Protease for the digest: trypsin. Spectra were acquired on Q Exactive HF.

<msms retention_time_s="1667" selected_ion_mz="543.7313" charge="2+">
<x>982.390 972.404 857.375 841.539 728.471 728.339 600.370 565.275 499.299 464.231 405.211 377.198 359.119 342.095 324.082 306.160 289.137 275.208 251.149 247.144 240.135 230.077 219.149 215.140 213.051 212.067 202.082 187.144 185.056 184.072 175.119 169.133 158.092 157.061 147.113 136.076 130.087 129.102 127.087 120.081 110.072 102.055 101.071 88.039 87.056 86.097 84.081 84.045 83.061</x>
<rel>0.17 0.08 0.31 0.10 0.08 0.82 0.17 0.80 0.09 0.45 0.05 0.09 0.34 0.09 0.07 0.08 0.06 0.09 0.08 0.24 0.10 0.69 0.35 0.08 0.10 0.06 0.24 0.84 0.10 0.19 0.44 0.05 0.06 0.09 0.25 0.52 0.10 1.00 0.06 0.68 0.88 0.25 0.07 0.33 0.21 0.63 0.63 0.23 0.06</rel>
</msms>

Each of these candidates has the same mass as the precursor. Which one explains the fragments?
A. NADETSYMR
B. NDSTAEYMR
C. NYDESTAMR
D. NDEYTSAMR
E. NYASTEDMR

D = NDEYTSAMR.

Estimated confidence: very strong
What each peak is: 175.119 y1, 306.160 y2, 377.198 y3, 464.231 y4, 565.275 y5, 728.339 y6, 857.375 y7, 972.404 y8, 230.077 b2, 359.119 b3, 158.092 y1-NH3, 289.137 y2-NH3, 212.067 b2-H2O, 213.051 b2-NH3, 342.095 b3-NH3, 87.056 a1, 202.082 a2, 84.045 Imm-E-H2O, 88.039 Imm-D, 102.055 Imm-E, 136.076 Imm-Y